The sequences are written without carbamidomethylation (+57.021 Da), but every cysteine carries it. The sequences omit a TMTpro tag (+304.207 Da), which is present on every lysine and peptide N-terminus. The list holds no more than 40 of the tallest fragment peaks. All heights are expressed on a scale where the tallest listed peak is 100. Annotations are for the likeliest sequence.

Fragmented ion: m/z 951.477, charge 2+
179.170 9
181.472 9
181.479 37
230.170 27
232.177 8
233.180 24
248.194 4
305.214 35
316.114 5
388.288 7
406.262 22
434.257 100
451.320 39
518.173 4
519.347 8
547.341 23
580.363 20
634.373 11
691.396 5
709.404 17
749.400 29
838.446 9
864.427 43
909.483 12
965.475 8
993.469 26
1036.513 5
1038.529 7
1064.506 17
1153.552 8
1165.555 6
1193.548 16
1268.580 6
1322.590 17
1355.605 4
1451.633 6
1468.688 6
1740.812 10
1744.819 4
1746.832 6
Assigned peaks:
- 305.214: intact tag
- 316.114: int(DEA)
- 406.262: a(1)
- 434.257: b(1)
- 451.320: y(1)
- 519.347: a(2)
- 547.341: b(2)
- 580.363: y(2)
- 634.373: b(3)
- 691.396: y(3)-H2O
- 709.404: y(3)
- 749.400: b(4)
- 838.446: y(4)
- 864.427: b(5)
- 909.483: y(5)
- 965.475: a(6)
- 993.469: b(6)
- 1036.513: a(7)
- 1038.529: y(6)
- 1064.506: b(7)
- 1153.552: y(7)
- 1165.555: a(8)
- 1193.548: b(8)
- 1268.580: y(8)
- 1322.590: b(9)
- 1355.605: y(9)
- 1451.633: b(10)
- 1468.688: y(10)
Call: EISDDEAEEEK (99%)
Mods: only the fixed ones | Formula: C67[13C]14H130N14[15N]4O33 | Calculated monoisotopic mass: 1900.9399 Da | Share of listed intensity explained: 77% | Bond coverage: 10 of 10 | Observed mass: 1900.939 Da

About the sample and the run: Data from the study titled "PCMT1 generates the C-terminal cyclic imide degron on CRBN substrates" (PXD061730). The study covers Homo sapiens and Mus musculus. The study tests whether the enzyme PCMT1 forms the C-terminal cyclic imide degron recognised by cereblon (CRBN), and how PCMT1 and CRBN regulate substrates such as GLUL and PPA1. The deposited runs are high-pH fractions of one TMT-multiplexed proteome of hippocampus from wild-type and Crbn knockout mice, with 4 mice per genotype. Sample conditions: run type: fraction series; material: hippocampus; tmt channels: wild type and Crbn knockout mice (4 each); fraction: 7. Proteins were cut into peptides with trypsin. Instrument: Orbitrap Eclipse; fragmentation: HCD.